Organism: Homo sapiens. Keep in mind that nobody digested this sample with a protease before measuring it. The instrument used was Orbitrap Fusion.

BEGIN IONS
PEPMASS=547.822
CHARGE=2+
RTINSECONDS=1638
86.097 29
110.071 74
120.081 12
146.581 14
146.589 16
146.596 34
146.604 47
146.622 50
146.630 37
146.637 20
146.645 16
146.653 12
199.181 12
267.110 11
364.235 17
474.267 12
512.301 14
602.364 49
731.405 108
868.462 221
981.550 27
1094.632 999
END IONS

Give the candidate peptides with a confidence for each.
#1 LLHEKIRDA | 0.99

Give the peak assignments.
474.27 [y4] | 602.36 [y5] | 731.41 [y6] | 868.46 [y7] | 981.55 [y8] | 364.24 [b3] | 199.18 [a2] | 1094.63 [parent] | 86.10 [immonium L/I] | 110.07 [immonium H]

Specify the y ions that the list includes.
y4, y5, y6, y7 and y8.

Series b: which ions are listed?
b3.